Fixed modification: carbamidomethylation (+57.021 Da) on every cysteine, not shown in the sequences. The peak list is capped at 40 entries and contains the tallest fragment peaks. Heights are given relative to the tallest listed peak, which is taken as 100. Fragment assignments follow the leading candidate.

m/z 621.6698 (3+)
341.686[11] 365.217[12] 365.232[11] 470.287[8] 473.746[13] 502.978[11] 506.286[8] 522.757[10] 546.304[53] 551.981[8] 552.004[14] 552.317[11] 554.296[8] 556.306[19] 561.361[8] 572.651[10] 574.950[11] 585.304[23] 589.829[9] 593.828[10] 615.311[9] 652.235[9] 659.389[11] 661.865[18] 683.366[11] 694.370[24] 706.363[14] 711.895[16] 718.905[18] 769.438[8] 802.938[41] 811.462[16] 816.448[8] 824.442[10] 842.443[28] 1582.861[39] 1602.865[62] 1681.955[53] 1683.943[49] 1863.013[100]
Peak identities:
y7 811.462
y12++ 694.370
y14 1602.865
b14 1582.861
b5-NH3 556.306
Top candidate: FISKPNEVHKHPPAVY
Probability correct: 30%
Alternatives: other (70%)
Neutral mass: 1861.988 Da

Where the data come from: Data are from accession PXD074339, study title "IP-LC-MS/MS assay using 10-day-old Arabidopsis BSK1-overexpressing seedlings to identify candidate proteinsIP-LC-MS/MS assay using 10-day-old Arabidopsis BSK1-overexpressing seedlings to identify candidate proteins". The biological source of the sample is Arabidopsis thaliana. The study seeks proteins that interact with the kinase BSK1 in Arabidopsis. Recorded for this sample: material: seedlings; time: 10 days; extract: anti-GFP immunoprecipitation. Proteolysis was carried out with trypsin. Mass spectrometer timsTOF Pro, fragmentation CID.